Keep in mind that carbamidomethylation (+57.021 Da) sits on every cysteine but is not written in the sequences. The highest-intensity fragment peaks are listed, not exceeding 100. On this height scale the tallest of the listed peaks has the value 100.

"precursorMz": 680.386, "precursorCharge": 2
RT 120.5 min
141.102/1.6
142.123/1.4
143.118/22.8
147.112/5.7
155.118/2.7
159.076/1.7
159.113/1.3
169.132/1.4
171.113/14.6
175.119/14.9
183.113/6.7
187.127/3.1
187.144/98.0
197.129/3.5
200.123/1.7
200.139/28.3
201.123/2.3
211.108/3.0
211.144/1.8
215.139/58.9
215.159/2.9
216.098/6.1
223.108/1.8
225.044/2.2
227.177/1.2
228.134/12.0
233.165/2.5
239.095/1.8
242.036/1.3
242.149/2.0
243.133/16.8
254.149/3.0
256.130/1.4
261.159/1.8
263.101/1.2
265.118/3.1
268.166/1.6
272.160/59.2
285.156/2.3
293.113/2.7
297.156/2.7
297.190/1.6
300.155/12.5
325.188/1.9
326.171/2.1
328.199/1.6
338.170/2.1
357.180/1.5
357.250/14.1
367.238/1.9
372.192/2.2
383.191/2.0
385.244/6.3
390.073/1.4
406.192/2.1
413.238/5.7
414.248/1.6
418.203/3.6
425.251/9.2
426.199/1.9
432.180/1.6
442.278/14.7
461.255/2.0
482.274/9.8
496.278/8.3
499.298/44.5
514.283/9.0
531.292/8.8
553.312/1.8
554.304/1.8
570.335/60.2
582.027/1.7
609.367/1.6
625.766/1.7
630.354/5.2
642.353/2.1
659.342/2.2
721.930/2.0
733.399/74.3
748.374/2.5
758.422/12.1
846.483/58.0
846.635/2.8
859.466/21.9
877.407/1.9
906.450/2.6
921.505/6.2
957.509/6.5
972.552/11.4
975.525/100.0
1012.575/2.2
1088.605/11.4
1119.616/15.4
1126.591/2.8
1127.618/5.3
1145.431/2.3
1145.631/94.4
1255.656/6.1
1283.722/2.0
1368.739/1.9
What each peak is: 175.12 y1 +R; 442.28 y4 +PGL; 499.30 y5 +G; 570.34 y6 +A; 733.40 y7 +Y; 846.48 y8 +L; 975.53 y9 +E; 1088.61 y10 +I; 1145.63 y11 +G; 215.14 b2 +TL; 272.16 b3 +G; 385.24 b4 +I; 514.28 b5 +E; 328.20 y3-NH3; 425.25 y4-NH3; 482.27 y5-NH3; 553.31 y6-NH3; 957.51 y9-H2O; 1127.62 y11-H2O; 197.13 b2-H2O; 254.15 b3-H2O; 367.24 b4-H2O; 496.28 b5-H2O; 187.14 a2; 357.25 a4; 143.12 internal LG-CO; 171.11 internal LG; 243.13 internal IE; 268.17 internal PGL; 300.16 internal GIE; 325.19 internal GPGL; 413.24 internal LGIE
Candidates, best first:
#1 TLGIELYAGPGLR, 0.99
Formula: C62H102N16O18; Monoisotopic mass: 1358.7558 Da; Matched intensity: 77%; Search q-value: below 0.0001; Source protein: Outer membrane protein beta-barrel domain-containing protein (B9G79_04145, A0A1Z3N5S9); Organism: Bdellovibrio bacteriovorus; Precursor neutral mass: 1358.757 Da; Order not fixed by the main ion series: T1-L2, P10-L12

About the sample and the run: Recorded for this sample: organism: Bdellovibrio bacteriovorus; material: cells; extract: whole cell extract; method: Q Exactive, HCD, 120 min gradient. Proteins were cut into peptides with trypsin. Fragmentation was carried out by HCD.